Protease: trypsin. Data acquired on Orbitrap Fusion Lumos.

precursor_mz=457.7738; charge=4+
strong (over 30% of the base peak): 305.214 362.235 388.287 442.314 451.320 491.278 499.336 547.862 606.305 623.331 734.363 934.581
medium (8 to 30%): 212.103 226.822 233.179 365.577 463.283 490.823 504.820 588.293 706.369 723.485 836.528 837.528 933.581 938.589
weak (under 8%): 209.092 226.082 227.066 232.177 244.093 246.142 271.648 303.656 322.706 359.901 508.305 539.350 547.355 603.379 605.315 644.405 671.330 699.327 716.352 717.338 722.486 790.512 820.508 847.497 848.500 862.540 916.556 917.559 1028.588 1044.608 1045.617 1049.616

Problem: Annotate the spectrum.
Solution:
- y1+, 451.32
- y2++, 442.31
- y3++, 499.34
- y4++, 547.86
- y4+++, 365.58
- b1+, 362.24
- b2+, 491.28
- b3+, 606.31
- b4+, 734.36
- y3-NH3++, 490.82
- y4-NH3++, 539.35
- y5-NH3++, 603.38
- b3-H2O+, 588.29
- b4-H2O+, 716.35
- b4-NH3+, 717.34
- a2+, 463.28
- a4+, 706.37
- internal-PN, 212.10
- internal-DQ, 244.09
- internal-NK[TMTpro], 547.36
- internal-PNK[TMTpro], 644.41
- cleaved tag, 305.21

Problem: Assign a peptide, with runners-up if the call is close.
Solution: [TMTpro]-GEDQPNK[TMTpro]K[TMTpro] [near certain]

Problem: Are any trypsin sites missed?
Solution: No cut occurred after K7, so the count is 1.

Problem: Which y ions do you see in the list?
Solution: y1, y2, y3 and y4.

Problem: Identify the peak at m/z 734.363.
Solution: It is b4+ at m/z 734.363: the first 4 residues (GEDQ), charge 1+.